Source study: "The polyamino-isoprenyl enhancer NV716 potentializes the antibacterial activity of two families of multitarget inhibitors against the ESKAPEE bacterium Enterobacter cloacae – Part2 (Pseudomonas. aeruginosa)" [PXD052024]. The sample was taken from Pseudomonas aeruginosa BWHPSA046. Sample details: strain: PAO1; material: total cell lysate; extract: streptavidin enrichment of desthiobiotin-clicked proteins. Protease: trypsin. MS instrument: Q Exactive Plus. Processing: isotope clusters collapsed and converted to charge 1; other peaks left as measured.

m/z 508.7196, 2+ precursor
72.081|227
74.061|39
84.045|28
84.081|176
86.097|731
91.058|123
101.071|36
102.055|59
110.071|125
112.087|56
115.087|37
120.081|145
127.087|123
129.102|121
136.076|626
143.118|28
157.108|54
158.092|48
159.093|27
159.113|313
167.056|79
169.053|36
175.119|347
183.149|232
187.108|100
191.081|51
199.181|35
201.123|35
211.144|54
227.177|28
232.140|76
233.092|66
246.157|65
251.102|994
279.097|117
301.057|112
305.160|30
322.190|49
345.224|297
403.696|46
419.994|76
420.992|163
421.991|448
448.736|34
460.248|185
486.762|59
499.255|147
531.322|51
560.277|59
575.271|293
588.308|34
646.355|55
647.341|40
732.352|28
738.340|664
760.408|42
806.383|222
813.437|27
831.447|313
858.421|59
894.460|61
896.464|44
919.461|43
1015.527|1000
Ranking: {"DYYDDIGR": "99%"}
Modified residues: none
Explained intensity: 41%
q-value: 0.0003
From protein: DNA ligase (ligA, Q9I3I4)
Location: 280-287
Stretches of unproven order: D1-Y2, Y3-D4
Explained peaks:
  86.097 Imm-L/I
  112.087 Imm-R-NH3
  136.076 Imm-Y
  157.108 y1-H2O
  158.092 y1-NH3
  175.119 y1
  232.140 y2
  251.102 a2
  279.097 b2
  345.224 y3
  460.248 y4
  738.340 y6